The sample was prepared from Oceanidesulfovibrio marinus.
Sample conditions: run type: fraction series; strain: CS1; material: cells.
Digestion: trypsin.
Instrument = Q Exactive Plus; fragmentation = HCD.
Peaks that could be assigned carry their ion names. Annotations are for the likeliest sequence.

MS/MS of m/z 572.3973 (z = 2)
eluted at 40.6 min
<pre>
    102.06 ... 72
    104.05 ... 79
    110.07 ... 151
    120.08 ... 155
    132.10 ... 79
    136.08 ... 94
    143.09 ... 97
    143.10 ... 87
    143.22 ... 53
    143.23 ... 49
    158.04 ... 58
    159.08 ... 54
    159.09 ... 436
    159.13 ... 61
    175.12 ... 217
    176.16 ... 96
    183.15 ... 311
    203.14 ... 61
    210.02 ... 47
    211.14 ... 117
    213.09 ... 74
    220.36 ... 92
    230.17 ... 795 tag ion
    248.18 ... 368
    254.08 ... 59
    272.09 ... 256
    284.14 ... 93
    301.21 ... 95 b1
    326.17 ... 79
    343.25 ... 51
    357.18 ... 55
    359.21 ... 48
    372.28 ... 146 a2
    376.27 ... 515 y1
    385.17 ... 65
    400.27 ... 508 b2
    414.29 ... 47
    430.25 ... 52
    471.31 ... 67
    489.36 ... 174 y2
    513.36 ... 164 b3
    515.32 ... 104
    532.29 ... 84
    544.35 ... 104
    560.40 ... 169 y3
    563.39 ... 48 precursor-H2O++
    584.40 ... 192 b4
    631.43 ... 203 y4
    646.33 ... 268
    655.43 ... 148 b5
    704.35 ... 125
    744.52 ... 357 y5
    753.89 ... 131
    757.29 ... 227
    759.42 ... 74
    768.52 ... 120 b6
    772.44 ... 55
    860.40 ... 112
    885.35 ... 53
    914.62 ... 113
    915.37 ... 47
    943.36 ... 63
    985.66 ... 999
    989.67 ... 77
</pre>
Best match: [+229.1629]-AVLAALK[+229.1629], high
PTMs: a TMT 6/10/11-plex tag on the N-terminus and a TMT 6/10/11-plex tag on K7
Molecular formula: C48[13C]8H100N10[15N]2O12
Explained intensity: 36%
Backbone bonds with an ion: 6 of 6
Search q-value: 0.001
Protein: Aminotransferase (DQK91_06245, A0A6P1ZI72)
Position in protein: 308-314
Taxon: Oceanidesulfovibrio marinus
Measured neutral mass: 1142.780 Da
Residues whose order the peaks leave open: none